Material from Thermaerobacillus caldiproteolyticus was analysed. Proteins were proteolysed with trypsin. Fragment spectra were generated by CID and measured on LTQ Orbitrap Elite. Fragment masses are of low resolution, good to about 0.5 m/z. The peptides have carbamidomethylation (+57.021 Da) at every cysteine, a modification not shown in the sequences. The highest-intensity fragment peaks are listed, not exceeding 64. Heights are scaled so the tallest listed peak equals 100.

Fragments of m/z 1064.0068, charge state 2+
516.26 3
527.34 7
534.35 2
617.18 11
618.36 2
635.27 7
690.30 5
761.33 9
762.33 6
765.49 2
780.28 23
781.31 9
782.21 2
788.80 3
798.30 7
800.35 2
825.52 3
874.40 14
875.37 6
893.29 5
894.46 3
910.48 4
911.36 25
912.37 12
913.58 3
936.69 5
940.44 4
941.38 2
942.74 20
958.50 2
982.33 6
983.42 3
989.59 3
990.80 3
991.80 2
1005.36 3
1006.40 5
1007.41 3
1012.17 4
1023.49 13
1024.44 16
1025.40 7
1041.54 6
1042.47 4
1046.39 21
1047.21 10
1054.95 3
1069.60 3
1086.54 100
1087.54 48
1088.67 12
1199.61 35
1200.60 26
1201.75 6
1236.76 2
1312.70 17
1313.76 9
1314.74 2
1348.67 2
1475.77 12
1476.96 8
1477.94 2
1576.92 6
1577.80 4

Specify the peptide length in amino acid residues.
18 residues in total.

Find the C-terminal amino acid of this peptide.
Lysine, symbol K.

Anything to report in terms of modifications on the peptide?
Nope.

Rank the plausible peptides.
{"QDGSYTYLLPDIAYHQDK": "very high"}

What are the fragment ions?
527.34 y4
690.30 y5
761.33 y6
874.40 y7
989.59 y8
1086.54 y9
1199.61 y10
1312.70 y11
1475.77 y12
1576.92 y13
942.74 y16²⁺
1041.54 b9
1069.60 y9-NH3
635.27 b6-NH3
798.30 b7-NH3
910.48 b8-H2O
911.36 b8-NH3
1023.49 b9-H2O
1024.44 b9-NH3
1348.67 b12-H2O
875.37 y7 13C
912.37 b8-NH3 13C
1025.40 b9-NH3 13C
1042.47 b9 13C
1087.54 y9 13C
1200.60 y10 13C
1313.76 y11 13C
1476.96 y12 13C
1577.80 y13 13C